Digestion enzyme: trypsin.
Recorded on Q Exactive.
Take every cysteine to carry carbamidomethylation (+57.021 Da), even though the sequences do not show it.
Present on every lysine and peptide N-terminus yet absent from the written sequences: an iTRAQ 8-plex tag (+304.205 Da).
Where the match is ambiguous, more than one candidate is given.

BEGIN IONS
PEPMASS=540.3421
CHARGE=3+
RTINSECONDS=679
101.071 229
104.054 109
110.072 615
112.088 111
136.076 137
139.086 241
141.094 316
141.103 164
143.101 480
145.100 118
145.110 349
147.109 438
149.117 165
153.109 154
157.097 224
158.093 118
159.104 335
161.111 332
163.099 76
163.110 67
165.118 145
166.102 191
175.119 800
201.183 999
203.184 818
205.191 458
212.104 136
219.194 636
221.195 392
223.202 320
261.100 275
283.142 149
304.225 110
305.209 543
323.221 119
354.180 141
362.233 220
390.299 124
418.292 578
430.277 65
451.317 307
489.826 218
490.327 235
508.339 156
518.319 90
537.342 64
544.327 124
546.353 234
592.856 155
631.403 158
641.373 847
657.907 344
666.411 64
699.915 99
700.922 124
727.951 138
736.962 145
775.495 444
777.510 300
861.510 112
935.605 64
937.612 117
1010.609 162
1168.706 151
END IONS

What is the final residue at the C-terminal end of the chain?
R = arginine.

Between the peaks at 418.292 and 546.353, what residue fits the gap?
The gap amounts to 128.061; the matching residue is glutamine (Q) at residue mass 128.059.

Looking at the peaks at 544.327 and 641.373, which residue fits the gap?
The match is proline (P): gap 97.046, residue mass 97.053.

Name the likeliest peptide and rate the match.
LQKPNAAIR (prob. 0.99)

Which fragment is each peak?
175.12 y1, 430.28 y4, 544.33 y5, 641.37 y6, 537.34 y7(2+), 418.29 b1, 546.35 b2, 489.83 b3(2+), 666.41 b7(2+), 158.09 y1-NH3, 592.86 y8-NH3(2+), 657.91 b7-NH3(2+), 390.30 a1, 283.14 int PNA, 354.18 int PNAA, 101.07 imm Q, 112.09 imm R-NH3, 490.33 b3(2+) isotope

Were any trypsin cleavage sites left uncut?
No.